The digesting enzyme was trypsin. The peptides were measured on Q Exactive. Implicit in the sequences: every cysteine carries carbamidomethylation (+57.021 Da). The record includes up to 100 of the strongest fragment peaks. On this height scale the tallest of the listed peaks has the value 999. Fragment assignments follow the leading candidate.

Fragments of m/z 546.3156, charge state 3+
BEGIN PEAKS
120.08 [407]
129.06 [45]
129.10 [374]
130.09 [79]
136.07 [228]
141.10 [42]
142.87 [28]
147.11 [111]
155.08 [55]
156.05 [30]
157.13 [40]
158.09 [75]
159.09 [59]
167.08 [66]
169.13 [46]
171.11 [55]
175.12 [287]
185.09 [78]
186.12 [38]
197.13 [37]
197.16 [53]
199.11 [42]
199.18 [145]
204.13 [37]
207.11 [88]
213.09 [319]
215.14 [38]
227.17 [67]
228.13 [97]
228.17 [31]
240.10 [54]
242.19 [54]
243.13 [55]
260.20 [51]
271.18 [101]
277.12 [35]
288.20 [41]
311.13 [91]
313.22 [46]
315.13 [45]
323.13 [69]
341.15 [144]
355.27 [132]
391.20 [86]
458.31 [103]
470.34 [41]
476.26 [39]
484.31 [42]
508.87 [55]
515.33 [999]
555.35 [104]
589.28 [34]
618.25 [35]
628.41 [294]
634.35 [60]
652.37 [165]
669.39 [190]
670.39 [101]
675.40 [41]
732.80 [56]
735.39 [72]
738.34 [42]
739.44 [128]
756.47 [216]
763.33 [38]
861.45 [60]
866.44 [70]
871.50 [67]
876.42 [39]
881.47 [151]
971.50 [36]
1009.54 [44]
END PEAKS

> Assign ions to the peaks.
175.12 y1; 288.20 y2; 458.31 y4; 515.33 y5; 628.41 y6; 756.47 y7; 871.50 y8; 242.19 b2; 355.27 b3; 484.31 b4; 555.35 b5; 669.39 b6; 881.47 b8; 1009.54 b9; 158.09 y1-NH3; 271.18 y2-NH3; 739.44 y7-NH3; 476.26 y9-NH3^2+; 169.13 b3-H2O^2+; 652.37 b6-NH3; 171.11 int(LG); 185.09 int(PD-CO); 199.18 int(LI-CO); 213.09 int(PD); 215.14 int(IE-CO); 227.17 int(LI); 228.13 int(LGG); 243.13 int(IE); 315.13 int(EAN); 341.15 int(PDQ)

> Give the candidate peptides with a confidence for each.
KLIEANPDQLGGLLR
Confidence: 0.99

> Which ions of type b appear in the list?
b2, b3, b4, b5, b6, b8 and b9.

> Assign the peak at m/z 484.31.
m/z 484.31 is labelled b4, which refers to the first 4 residues (KLIE), charge 1+.

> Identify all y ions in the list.
y1, y2, y4, y5, y6, y7 and y8.